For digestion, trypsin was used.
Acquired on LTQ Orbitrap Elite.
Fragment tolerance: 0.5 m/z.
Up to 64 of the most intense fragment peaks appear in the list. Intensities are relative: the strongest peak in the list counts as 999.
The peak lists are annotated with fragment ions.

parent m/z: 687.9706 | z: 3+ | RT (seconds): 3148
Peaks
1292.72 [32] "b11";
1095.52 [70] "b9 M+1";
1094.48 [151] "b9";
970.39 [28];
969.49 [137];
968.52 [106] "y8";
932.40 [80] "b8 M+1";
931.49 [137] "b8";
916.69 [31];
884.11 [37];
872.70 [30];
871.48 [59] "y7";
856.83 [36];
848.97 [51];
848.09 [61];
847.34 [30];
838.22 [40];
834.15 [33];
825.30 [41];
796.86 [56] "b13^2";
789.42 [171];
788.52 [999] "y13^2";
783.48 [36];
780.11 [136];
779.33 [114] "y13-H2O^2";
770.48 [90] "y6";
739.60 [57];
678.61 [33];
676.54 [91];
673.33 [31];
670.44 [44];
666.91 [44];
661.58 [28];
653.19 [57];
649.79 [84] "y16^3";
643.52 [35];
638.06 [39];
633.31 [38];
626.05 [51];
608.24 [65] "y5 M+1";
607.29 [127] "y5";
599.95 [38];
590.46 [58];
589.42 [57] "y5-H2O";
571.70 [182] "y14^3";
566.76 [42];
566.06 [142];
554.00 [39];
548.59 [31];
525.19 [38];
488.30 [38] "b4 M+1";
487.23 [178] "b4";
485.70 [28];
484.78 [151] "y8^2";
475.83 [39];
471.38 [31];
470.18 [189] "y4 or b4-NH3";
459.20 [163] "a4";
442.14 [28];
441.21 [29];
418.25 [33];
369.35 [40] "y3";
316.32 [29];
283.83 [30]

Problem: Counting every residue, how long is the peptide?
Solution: Its length is 17 residues.

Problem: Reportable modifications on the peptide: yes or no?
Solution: No, there is none to report.

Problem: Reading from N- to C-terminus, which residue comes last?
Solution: R, that is, arginine.

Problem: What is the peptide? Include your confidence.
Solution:
* DAYHPMSEYPTYHTHGR (0.99)

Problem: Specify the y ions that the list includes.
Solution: y3, y5, y6, y7, y8, y13, y14 and y16.

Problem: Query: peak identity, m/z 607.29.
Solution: Peak at m/z 607.29, assigned y5: the last 5 residues (HTHGR), charge 1+.

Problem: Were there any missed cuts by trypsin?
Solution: None present.

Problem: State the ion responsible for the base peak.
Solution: The ion at m/z 788.52 is y13^2, corresponding to the last 13 residues (PMSEYPTYHTHGR), charge 2+.